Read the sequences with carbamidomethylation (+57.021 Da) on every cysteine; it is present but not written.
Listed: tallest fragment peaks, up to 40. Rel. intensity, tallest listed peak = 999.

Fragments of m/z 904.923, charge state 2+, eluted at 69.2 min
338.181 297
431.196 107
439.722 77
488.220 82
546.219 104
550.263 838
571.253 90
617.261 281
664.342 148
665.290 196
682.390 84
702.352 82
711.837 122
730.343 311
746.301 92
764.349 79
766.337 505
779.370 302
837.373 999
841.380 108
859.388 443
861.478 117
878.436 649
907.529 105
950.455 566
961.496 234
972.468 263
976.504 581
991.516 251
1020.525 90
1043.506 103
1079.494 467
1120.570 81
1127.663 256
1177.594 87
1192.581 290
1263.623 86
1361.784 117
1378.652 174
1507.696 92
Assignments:
837.37 → y7
550.26 → y4
950.46 → y8
766.34 → y6
1079.49 → y9
859.39 → b8
730.34 → b7
338.18 → y2
1192.58 → y10
617.26 → b6
972.47 → b9
665.29 → y5
1378.65 → y12
841.38 → b8-H2O
431.20 → b4
546.22 → b5
1043.51 → b10
1507.70 → y13
1263.62 → y11
702.35 → a7
Proposed peptide: GMIEDALEIATDPDYR
Confidence: 0.99
Lower-ranked matches: none
Elemental formula: C77H121N19O29S | Intensity explained: 63% | Bonds covered: 11 of 15 | Precursor neutral mass: 1807.831 Da | Order not shown by the fragments: G1-I3, P13-D14, Y15-R16

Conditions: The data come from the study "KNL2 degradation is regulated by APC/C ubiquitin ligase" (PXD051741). Sample organism: Arabidopsis thaliana. The sample: extract: IgG bead affinity purification, in-gel tryptic digest. Proteins were proteolysed with trypsin. Spectra from maXis.